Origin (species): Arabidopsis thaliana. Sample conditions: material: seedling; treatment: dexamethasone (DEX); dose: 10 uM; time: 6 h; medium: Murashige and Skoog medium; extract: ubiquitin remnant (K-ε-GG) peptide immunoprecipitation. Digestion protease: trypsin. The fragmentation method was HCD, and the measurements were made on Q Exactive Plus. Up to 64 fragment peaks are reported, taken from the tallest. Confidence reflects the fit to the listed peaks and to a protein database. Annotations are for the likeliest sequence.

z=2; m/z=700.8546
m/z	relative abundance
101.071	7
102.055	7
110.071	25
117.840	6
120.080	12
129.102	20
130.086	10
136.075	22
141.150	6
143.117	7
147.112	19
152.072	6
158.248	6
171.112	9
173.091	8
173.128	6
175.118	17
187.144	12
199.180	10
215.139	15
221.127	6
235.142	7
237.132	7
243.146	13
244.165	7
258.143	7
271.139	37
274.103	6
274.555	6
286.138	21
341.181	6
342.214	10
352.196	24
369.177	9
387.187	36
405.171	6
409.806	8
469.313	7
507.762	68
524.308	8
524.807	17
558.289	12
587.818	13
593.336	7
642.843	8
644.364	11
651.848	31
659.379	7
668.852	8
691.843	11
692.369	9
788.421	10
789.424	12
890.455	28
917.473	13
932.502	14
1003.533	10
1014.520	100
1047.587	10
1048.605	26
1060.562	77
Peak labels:
immonium E: 102.055
y1: 175.118
a3: 258.143
b3: 286.138
b4-H2O: 369.177
b4: 387.187
y7^2+: 507.762
y8^2+: 558.289
y4: 659.379
precursor-H2O^2+: 691.843
y5: 788.421
y6: 917.473
y7: 1014.520
Candidate: GDLTPEELK(gg)ER
Estimated confidence: 99%
Could also be: none found
Modified residues: a diglycine remnant of ubiquitin on K9; Error: +0.2 ppm; Matched intensity: 33%; Measured neutral mass: 1399.695 Da